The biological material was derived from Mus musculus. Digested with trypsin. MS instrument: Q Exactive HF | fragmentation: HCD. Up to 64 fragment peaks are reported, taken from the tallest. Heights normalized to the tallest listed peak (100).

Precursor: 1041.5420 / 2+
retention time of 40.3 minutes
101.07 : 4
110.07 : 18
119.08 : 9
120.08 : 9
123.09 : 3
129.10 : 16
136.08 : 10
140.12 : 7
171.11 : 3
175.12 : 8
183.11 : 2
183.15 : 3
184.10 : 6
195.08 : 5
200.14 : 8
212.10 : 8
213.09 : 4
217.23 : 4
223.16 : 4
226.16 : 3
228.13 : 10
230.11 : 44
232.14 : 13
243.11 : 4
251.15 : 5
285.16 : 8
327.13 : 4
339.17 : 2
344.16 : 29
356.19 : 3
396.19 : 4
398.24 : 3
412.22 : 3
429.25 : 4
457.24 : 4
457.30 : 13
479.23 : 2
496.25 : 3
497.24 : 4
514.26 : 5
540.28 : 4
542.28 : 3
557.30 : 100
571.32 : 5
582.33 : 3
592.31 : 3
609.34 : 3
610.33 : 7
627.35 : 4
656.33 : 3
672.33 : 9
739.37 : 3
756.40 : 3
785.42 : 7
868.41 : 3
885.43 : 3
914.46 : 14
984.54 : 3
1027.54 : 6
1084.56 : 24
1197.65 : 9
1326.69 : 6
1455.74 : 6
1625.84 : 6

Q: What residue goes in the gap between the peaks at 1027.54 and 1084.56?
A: The spacing of 57.02 matches glycine (G), whose residue mass is 57.02.

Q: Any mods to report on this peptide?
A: Yes. Modification(s): succinylation on K16.

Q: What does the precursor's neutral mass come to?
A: Neutral mass = 2 × (m/z − 1.00728) = 2081.069 Da.

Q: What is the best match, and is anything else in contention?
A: TQNLGLEELGIELDPK(+100.02)GR (0.90)

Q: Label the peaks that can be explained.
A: imm(Q) 101.07; internal LG 171.11; y1 175.12; internal NL-CO 200.14; b2-H2O 212.10; b2-NH3 213.09; internal NL 228.13; b2 230.11; y2 232.14; internal QN 243.11; internal NLG 285.16; b3-NH3 327.13; b3 344.16; internal QNL 356.19; internal NLGL 398.24; b4 457.24; b5-H2O 496.25; b5-NH3 497.24; b5 514.26; y4-NH3 540.28; y4 557.30; b6-H2O 609.34; b6-NH3 610.33; y5 672.33; b7-NH3 739.37; y6 785.42; b8-NH3 868.41; b8 885.43; y7 914.46; y8 1027.54; y9 1084.56; y10 1197.65; y11 1326.69; y12 1455.74; y14 1625.84

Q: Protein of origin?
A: Dihydrolipoyl dehydrogenase, mitochondrial (Dld, O08749), residues 319 to 336.

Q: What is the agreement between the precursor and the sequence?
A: Taking 1041.5393 as the calculated m/z, the error equals +2.6 ppm.

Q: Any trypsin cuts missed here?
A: There are none.

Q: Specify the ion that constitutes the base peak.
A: The peak at m/z 557.30 belongs to y4, i.e. the last 4 residues (PKGR), charge 1+.